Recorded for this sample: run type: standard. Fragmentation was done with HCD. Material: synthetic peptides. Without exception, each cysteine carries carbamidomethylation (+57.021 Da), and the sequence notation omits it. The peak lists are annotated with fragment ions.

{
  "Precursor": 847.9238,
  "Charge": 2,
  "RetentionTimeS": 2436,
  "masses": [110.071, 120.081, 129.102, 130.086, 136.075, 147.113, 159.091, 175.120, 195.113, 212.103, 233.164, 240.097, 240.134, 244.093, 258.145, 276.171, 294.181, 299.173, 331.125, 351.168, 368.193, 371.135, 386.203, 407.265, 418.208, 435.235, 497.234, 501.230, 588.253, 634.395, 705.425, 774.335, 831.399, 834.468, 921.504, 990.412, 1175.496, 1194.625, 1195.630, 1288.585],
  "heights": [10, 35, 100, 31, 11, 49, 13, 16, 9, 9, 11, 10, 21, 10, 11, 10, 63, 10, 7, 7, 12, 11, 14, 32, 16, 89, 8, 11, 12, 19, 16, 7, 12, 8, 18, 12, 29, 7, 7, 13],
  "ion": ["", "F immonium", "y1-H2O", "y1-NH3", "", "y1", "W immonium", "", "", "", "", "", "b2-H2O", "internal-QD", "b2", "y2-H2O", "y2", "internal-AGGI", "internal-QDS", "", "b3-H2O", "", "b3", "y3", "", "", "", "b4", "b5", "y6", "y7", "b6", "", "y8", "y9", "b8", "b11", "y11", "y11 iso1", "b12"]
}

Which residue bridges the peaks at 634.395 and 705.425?
The distance between the peaks is 71.030, which fits the residue mass of alanine (A), 71.037.

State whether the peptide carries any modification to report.
Modifications to report: none.

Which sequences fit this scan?
KEQDSWSEAGGILFK (confidence 0.99)

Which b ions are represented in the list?
b2, b3, b4, b5, b6, b8, b11 and b12.

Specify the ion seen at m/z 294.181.
The signal at m/z 294.181 is annotated y2: the last 2 residues (FK), charge 1+.